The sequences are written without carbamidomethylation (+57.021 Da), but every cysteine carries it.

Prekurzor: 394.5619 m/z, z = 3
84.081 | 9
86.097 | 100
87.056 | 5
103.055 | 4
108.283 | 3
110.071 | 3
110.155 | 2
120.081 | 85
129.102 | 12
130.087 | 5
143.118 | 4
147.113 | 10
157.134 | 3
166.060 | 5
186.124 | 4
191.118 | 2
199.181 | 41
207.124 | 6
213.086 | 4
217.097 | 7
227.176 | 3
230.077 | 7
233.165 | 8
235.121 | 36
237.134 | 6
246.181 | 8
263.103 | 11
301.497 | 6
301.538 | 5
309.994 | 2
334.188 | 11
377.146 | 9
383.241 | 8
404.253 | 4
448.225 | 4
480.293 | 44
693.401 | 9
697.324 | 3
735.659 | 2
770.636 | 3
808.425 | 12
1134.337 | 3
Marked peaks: 84.08 [imm(K-17)], 86.10 [imm(L/I)], 87.06 [imm(N)], 110.07 [imm(H)], 120.08 [imm(F)], 129.10 [y1-18], 130.09 [y1-17], 147.11 [y1], 199.18 [a2], 207.12 [int. PH-28], 227.18 [b2], 230.08 [int. DN], 235.12 [int. PH], 237.13 [int. HV], 246.18 [y2], 263.10 [int. FD], 334.19 [int. VPH], 377.15 [int. FDN], 383.24 [y3], 480.29 [y4], 693.40 [y6], 808.43 [y7]
Matches:
- LLFDNVPHVK (secure)
Modifications: none
Chemical formula: C56H88N14O14
Calculated mass: 1180.6604 Da
Precursor mass error: +2.9 ppm
From protein: Aminodeoxyfutalosine synthase (mqnE, A0ABY6I9M1)
Protein's organism: Streptomyces peucetius
Measured neutral mass: 1180.664 Da
Order taken from the database: N5-V6

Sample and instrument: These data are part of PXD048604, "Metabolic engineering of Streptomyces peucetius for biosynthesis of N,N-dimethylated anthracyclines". Sample origin: Streptomyces peucetius subsp. caesius. The sample was digested using trypsin. Acquisition details: instrument Q Exactive HF, fragmentation HCD.